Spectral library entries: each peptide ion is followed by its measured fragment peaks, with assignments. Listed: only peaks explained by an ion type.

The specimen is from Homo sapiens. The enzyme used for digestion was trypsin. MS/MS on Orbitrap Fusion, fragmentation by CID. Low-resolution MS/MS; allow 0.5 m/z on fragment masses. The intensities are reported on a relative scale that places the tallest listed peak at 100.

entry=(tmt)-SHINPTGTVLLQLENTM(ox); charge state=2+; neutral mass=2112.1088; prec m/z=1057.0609
mass	int	assignment
567.3	24	b3
568.8	14	b9 2+
623.2	14	y5
625.5	29	b10 2+
681.5	83	b4
802.4	30	b13 2+
864.2	14	y7
879.2	16	b6
923.9	45	b15 2+
974.4	45	b16 2+
977.3	18	y8
1118.5	18	b9-H2O
1136.4	50	b9
1249.4	75	b10
1362.7	100	b11
1363.7	22	b11 M+1
1432.7	24	y13
1490.8	79	b12
1491.7	14	b12 M+1
1546.9	12	y14
1604.0	45	b13
1733.0	33	b14
Probability correct: 99%

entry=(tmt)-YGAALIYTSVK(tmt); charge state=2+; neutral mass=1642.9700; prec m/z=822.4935
mass	int	assignment
376.4	31	y1
393.4	9	b1
450.4	12	b2
475.5	10	y2
493.4	10	a3
521.4	26	b3
562.5	24	y3
592.4	45	b4
593.4	6	b4 M+1
663.4	29	y4
705.5	100	b5
813.6	13	parent-H2O 2+
826.6	35	y5
939.7	48	y6
981.6	27	b7
1123.8	28	y8
1169.8	7	b9
Probability correct: 99%